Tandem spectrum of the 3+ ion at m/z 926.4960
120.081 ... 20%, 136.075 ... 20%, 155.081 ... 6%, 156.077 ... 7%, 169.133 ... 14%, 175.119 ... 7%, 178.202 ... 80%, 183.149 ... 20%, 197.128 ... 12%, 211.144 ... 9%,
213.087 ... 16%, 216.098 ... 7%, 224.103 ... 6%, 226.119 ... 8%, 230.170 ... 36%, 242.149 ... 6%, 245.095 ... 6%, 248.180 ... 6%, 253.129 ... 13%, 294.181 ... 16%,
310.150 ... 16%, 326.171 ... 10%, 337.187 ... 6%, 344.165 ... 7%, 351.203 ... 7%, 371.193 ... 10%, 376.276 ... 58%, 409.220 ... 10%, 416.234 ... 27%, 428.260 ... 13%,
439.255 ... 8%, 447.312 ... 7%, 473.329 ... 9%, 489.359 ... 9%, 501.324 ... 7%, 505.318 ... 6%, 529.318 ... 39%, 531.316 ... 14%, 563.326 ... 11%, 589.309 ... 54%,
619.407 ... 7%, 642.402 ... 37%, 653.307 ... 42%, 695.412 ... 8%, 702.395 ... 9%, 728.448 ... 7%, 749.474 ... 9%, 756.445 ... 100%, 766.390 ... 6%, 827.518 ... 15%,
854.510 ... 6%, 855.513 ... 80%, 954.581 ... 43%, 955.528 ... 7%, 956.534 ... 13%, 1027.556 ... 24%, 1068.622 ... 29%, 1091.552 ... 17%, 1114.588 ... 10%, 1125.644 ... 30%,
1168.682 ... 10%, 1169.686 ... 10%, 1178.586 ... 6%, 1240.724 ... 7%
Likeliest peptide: [TMT6plex]-ADIINVVNGPITYSPDILPM[Oxidation]VGPH - 98%
Mods: a TMT 6/10/11-plex tag on the N-terminus and oxidation on M20 | Monoisotopic mass: 2776.4672 Da | Error: -0.4 ppm | Explained intensity: 65% | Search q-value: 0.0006 | Species: Mus musculus | Cleavage: one end was not made by the enzyme
Annotated peaks: y1 156.077, y2 253.129, y3 310.150, y4 409.220, y6 653.307, y7 766.390, y10 1091.552, y11 1178.586, b2 416.234, b3 529.318, b4 642.402, b5 756.445, b6 855.513, b7 954.581, b8 1068.622, b9 1125.644, y6-CH4SO 589.309, y7-CH4SO 702.395, y10-CH4SO 1027.556, y11-CH4SO 1114.588, a3 501.324, a5 728.448, a6 827.518, int. GP 155.081, int. PI-CO 183.149, int. PI 211.144, int. PD 213.087, int. PM[Oxidation] 245.095, int. PDI 326.171, int. PM[Oxidation]V 344.165, int. PDIL 439.255, immonium Y 136.075, intact tag 230.170

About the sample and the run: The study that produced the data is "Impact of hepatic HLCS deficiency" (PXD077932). The sample was taken from Mus musculus. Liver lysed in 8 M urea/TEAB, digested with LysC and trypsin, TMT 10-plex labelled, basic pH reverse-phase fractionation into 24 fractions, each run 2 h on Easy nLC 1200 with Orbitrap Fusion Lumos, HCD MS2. Sample details: run type: fraction series; material: liver; genotype: Hlcs floxed; time: 24 h fasted; tmt mix: eGFP-injected control and iCre-injected Hlcs liver knockout; fraction: 10. Cleavage enzyme: trypsin. The measurements used Orbitrap Fusion Lumos as the mass spectrometer and HCD for fragmentation.